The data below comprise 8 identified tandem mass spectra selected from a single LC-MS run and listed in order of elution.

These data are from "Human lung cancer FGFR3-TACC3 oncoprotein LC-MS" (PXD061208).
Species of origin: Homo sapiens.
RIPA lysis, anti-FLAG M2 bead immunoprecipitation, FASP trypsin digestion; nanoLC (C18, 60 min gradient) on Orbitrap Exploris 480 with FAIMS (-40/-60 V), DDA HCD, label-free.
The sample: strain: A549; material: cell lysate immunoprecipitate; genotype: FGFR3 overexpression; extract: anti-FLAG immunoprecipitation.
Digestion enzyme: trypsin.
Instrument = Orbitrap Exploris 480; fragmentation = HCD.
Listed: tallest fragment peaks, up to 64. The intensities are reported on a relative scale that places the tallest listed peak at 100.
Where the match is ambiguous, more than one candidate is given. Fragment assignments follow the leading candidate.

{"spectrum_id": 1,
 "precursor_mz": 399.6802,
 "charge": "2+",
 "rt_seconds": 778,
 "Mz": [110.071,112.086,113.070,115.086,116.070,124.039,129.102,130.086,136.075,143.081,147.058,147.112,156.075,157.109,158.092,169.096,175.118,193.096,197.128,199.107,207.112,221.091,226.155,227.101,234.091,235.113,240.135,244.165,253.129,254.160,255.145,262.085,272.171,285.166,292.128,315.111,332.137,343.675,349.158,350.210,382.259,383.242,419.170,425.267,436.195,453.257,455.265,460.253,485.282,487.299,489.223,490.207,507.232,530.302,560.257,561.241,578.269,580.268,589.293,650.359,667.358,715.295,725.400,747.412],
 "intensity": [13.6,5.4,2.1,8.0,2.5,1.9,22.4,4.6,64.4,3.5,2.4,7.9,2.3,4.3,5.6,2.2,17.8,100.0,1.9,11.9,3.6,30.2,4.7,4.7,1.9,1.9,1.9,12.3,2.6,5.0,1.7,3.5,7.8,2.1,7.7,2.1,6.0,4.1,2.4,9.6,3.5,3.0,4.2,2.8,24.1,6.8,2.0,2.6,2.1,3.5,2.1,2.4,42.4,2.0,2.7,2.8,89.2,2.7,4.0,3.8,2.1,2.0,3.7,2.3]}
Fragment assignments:
175.12  y1 +R
436.20  y3 +SC[+71.0371]
507.23  y4 +A
578.27  y5 +A
221.09  b2 +GY
292.13  b3 +A
157.11  y1-H2O
158.09  y1-NH3
332.14  y2-NH3
419.17  y3-NH3
489.22  y4-H2O
490.21  y4-NH3
560.26  y5-H2O
561.24  y5-NH3
193.10  a2
115.09  int(AA-CO)
143.08  int(AA)
234.09  int(SC[+71.0371]-CO)
262.09  int(SC[+71.0371])
112.09  imm R-NH3
136.08  imm Y
Suggested sequence: GYAASC[+71.0371]R
Match probability: 90%

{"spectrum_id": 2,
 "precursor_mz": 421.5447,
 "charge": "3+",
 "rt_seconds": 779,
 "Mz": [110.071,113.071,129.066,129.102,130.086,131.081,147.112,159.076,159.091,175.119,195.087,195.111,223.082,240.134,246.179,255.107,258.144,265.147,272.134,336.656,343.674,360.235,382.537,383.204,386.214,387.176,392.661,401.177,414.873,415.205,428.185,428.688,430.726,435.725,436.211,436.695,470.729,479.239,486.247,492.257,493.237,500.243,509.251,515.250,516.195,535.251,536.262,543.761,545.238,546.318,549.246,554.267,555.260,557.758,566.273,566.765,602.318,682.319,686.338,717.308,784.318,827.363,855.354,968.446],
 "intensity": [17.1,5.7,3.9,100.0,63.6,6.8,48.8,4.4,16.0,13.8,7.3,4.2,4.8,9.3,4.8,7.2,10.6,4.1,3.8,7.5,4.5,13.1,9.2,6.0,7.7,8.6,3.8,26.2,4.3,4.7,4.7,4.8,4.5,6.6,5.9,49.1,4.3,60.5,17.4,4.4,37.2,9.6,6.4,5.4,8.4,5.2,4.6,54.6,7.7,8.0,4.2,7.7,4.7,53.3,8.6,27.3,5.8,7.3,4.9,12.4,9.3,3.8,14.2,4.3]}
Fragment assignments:
175.12  y1 +R
360.24  y3 +GK
546.32  y4 +W
386.21  b3 +RQT
515.25  b4 +E
717.31  b6 +SD
265.15  y4-NH3++
159.09  imm W
Suggested sequence: RQTESDWGKR
Match probability: 90%

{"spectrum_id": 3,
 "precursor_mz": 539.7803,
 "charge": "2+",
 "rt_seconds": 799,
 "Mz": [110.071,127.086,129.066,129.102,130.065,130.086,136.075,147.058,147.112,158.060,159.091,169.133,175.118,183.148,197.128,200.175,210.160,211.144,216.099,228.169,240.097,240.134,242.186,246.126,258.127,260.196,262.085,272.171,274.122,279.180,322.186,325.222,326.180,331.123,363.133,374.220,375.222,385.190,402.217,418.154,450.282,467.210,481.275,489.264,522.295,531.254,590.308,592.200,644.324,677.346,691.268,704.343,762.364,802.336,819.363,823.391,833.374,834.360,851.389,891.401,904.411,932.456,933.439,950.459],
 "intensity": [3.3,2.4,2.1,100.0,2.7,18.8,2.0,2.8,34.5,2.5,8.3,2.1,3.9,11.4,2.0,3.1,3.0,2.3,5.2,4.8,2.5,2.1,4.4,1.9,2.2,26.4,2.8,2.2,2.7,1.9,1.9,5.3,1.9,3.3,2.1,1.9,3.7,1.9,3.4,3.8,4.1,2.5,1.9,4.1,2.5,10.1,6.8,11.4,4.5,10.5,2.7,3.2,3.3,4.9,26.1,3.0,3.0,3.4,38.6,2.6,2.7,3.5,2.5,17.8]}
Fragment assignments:
147.11  y1 +K
260.20  y2 +L
375.22  y3 +D
489.26  y4 +N
677.35  y6 +ST
851.39  y7 +C[+71.0371]
950.46  y8 +V
228.17  b2 +KV
402.22  b3 +C[+71.0371]
704.34  b6 +STN
819.36  b7 +D
932.46  b8 +L
129.10  y1-H2O
130.09  y1-NH3
242.19  y2-H2O
833.37  y7-H2O
834.36  y7-NH3
933.44  y8-NH3
210.16  b2-H2O
211.14  b2-NH3
385.19  b3-NH3
802.34  b7-NH3
200.18  a2
374.22  a3
216.10  int(TN)
246.13  int(VC[+71.0371]-CO)
262.09  int(C[+71.0371]S)
274.12  int(VC[+71.0371])
331.12  int(TND)
363.13  int(C[+71.0371]ST)
418.15  int(STND)
Suggested sequence: KVC[+71.0371]STNDLK
Match probability: 90%

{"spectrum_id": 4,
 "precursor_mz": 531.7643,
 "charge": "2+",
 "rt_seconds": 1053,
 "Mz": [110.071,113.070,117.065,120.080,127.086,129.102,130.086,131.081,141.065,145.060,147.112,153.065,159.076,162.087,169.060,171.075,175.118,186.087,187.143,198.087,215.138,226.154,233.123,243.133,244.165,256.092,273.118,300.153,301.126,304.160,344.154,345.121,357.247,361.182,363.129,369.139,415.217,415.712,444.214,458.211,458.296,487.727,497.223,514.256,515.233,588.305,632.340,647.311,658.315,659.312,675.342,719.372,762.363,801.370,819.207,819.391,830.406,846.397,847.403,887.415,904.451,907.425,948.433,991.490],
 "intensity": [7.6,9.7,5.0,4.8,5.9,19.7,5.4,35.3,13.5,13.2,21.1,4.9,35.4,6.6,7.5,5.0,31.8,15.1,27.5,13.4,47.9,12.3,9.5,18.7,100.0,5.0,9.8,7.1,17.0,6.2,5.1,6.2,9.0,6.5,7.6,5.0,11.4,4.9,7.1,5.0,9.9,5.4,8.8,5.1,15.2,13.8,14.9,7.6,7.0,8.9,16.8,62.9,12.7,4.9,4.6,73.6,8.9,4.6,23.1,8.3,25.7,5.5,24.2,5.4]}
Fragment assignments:
147.11  y1 +K
244.17  y2 +P
357.25  y3 +L
458.30  y4 +T
632.34  y5 +C[+71.0371]
719.37  y6 +S
904.45  y8 +GQ
991.49  y9 +S
159.08  b2 +AS
344.15  b4 +GQ
129.10  y1-H2O
130.09  y1-NH3
226.15  y2-H2O
830.41  y7-NH3
415.22  y7-H2O++
444.21  y8-NH3++
487.73  y9-NH3++
141.07  b2-H2O
198.09  b3-H2O
131.08  a2
117.07  int(SG-CO)
145.06  int(SG)
186.09  int(GQ)
187.14  int(TL-CO)
215.14  int(TL)
273.12  int(SGQ)
345.12  int(SC[+71.0371]T-H2O)
363.13  int(SC[+71.0371]T)
Suggested sequence: ASGQSC[+71.0371]TLPK
Match probability: 90%

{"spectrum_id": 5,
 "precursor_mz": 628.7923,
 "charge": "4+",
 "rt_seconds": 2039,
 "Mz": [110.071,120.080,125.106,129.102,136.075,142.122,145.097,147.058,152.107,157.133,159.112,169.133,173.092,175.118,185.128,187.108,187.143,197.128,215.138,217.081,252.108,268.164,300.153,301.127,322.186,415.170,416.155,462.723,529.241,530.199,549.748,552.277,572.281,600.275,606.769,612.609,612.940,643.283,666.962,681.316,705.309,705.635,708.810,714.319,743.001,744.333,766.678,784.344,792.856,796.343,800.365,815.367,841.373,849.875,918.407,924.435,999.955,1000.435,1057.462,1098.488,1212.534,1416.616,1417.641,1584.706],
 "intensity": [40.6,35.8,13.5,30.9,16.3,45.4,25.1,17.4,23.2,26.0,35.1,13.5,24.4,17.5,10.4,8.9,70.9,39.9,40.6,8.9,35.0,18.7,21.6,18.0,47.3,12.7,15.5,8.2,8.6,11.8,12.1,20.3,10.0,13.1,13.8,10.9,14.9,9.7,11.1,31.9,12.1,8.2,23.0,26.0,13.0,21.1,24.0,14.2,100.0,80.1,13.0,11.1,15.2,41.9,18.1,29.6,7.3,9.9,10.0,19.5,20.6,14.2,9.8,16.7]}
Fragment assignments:
175.12  y1 +R
322.19  y2 +F
552.28  y4 +TE
681.32  y5 +E
796.34  y6 +D
924.44  y7 +K
462.72  y7++
1098.49  y8 +C[+71.0371]
549.75  y8++
1212.53  y9 +N
606.77  y9++
1416.62  y11 +GF
708.81  y11++
744.33  y12++ +A
1584.71  y13 +P
792.86  y13++
849.88  y14++ +N
918.41  y15++ +H
612.61  y15+++
999.96  y16++ +Y
666.96  y16+++
1057.46  y17++ +D
705.31  y17+++
743.00  y18+++ +L
766.68  y19+++ +A
800.37  y20+++ +T
215.14  b2 +LT
784.34  y13-NH3++
841.37  y14-NH3++
197.13  b2-H2O
268.16  b3-H2O
187.14  a2
145.10  int(TA-CO)
157.13  int(AL-CO)
173.09  int(TA)
185.13  int(AL)
252.11  int(HN)
300.15  int(ALD)
301.13  int(YH)
415.17  int(YHN)
416.16  int(DYH)
529.24  int(LDYH)
530.20  int(DYHN)
110.07  imm H
120.08  imm F
136.08  imm Y
612.94  y15+++ iso1
Suggested sequence: LTALDYHNPAGFNC[+71.0371]KDETEFR
Match probability: 90%

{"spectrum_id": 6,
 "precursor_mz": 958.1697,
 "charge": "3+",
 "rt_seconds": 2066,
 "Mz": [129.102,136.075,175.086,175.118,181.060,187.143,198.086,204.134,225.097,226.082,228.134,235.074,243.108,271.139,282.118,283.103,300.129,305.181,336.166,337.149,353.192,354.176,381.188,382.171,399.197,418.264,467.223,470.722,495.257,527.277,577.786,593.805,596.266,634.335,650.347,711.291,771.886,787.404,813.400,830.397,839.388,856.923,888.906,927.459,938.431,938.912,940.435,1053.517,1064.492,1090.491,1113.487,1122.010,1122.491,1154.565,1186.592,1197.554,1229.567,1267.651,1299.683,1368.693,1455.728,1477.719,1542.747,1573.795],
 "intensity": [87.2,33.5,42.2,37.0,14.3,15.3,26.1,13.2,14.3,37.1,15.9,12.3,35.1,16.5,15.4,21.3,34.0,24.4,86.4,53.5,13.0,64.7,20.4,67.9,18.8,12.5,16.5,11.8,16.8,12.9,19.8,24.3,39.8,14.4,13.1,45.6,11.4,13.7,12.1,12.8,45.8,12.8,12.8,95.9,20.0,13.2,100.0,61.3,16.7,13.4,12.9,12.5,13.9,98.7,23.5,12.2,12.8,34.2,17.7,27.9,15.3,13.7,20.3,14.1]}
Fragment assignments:
204.13  y2 +GK
305.18  y3 +T
418.26  y4 +I
1573.80  y15
787.40  y15++
830.40  b7
1186.59  b10 +KID
593.81  b10++
1299.68  b11 +L
650.35  b11++
129.10  y1-H2O
Suggested sequence: IREESNTKIDLPAENSNSETIIITGK
Match probability: 90%

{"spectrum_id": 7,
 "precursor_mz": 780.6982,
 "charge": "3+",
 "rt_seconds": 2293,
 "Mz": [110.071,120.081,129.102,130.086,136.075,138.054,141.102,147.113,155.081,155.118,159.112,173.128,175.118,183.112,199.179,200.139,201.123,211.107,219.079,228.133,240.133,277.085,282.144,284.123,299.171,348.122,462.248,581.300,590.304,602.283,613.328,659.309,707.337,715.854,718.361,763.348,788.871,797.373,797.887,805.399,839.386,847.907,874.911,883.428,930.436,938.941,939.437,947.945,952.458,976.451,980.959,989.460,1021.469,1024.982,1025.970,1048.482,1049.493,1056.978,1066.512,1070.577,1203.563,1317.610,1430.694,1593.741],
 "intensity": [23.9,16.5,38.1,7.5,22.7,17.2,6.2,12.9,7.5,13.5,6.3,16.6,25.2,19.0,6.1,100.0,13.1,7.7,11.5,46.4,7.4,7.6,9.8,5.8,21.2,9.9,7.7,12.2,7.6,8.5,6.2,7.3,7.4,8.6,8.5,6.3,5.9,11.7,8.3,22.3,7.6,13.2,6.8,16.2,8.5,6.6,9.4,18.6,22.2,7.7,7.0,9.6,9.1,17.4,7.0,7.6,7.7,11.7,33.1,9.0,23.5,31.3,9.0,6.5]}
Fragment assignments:
175.12  y1 +R
462.25  y3 +C[+71.0371]L
590.30  y4 +Q
718.36  y5 +Q
805.40  y6 +S
952.46  y7 +F
1066.51  y8 +N
1203.56  y9 +H
602.28  y9++
1317.61  y10 +N
659.31  y10++
1430.69  y11 +I
715.85  y11++
1593.74  y12 +Y
797.37  y12++
847.91  y13++ +T
883.43  y14++ +A
947.95  y15++ +E
1021.47  y16++ +M[+15.9949]
1056.98  y17++ +A
228.13  b2 +NL
299.17  b3 +A
1048.48  y8-H2O
1049.49  y8-NH3
707.34  y11-NH3++
788.87  y12-NH3++
839.39  y13-NH3++
874.91  y14-NH3++
938.94  y15-H2O++
939.44  y15-NH3++
989.46  y16-CH4SO++
1024.98  y17-CH4SO++
211.11  b2-NH3
282.14  b3-NH3
200.14  a2
219.08  int(AM[+15.9949])
277.09  int(M[+15.9949]E)
348.12  int(AM[+15.9949]E)
110.07  imm H
120.08  imm F
136.08  imm Y
Suggested sequence: NLAM[+15.9949]EATYINHNFSQQC[+71.0371]LR
Match probability: 90%

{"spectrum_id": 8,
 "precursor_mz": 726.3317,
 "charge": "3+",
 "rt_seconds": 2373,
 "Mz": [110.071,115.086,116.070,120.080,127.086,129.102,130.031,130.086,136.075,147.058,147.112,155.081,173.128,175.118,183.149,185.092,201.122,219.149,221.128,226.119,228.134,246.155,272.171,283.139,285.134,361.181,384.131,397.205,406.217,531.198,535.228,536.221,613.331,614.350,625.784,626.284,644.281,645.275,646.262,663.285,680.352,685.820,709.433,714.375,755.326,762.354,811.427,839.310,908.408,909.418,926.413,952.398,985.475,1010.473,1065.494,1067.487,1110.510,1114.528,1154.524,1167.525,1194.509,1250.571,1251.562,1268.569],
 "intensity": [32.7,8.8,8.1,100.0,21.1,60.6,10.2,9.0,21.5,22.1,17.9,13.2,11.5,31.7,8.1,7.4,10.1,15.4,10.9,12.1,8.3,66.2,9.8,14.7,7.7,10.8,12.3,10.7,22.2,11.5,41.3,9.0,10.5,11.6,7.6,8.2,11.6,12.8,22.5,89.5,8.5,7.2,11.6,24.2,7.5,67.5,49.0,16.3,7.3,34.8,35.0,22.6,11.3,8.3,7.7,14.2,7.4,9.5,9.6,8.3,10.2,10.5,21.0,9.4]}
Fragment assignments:
175.12  y1 +R
246.16  y2 +A
361.18  y3 +D
535.23  y4 +C[+71.0371]
663.29  y5 +Q
762.35  y6 +V
909.42  y7 +F
1010.47  y8 +T
1067.49  y9 +G
1154.52  y10 +S
1251.56  y11 +P
626.28  y11++
155.08  b2 +GP
283.14  b3 +Q
680.35  b6 +LFH
926.41  b8 +MD
1110.51  b10 +PS
1167.53  b11 +G
1268.57  b12 +T
645.28  y5-H2O
646.26  y5-NH3
908.41  b8-H2O
1250.57  b12-H2O
625.78  b12-H2O++
127.09  a2
185.09  int(PS)
226.12  int(PQ)
228.13  int(VQ)
285.13  int(FH)
384.13  int(HMD)
531.20  int(FHMD)
110.07  imm H
120.08  imm F
Suggested sequence: GPQLFHMDPSGTFVQC[+71.0371]DAR
Match probability: 90%